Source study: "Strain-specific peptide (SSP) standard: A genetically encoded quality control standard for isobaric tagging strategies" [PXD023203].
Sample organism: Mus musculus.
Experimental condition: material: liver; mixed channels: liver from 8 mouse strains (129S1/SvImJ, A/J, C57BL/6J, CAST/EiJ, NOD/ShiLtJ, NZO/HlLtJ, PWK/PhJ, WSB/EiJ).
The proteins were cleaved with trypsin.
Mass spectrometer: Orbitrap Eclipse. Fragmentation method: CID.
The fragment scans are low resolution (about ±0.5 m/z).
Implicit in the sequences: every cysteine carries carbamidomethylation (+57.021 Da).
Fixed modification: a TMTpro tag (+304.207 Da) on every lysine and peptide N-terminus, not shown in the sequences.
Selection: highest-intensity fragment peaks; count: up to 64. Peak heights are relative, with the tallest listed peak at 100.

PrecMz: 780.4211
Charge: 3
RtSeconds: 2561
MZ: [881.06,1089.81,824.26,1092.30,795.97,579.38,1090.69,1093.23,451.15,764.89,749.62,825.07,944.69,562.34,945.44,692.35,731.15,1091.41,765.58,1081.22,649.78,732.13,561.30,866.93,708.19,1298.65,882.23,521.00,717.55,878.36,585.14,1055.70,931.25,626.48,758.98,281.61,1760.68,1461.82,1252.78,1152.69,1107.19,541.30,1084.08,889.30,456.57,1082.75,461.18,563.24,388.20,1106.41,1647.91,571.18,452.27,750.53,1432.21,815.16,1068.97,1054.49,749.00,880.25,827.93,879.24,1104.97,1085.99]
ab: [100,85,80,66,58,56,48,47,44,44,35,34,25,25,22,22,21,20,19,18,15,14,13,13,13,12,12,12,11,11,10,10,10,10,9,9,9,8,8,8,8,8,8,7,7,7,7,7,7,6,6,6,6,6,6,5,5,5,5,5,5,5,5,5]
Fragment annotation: 451.15 [y1 +K]; 579.38 [y2 +Q]; 692.35 [y3 +I]; 749.62 [y4 +G]; 878.36 [y5 +E]; 461.18 [b1 +R]; 585.14 [b8 2+]; 1461.82 [b10 +T(fo)Y]; 731.15 [b10 2+]; 795.97 [b11 2+ +E]; 1647.91 [b12 +G]; 824.26 [b12 2+]; 1760.68 [b13 +I]; 881.06 [b13 2+]; 944.69 [b14 2+ +Q]; 561.30 [y2-H2O]; 562.34 [y2-NH3]; 649.78 [y9 2+ or b9 2+]; 931.25 [y14-H2O 2+ or y14-NH3 2+]; 1298.65 [y9 or b9]; 452.27 [y1 isotope]; 563.24 [y2-NH3 isotope]; 750.53 [y4 isotope]; 879.24 [y5 isotope]
Match: RPQPEEGAT(fo)YEGIQK
ID confidence: 0.75
Observed mass: 2338.241 Da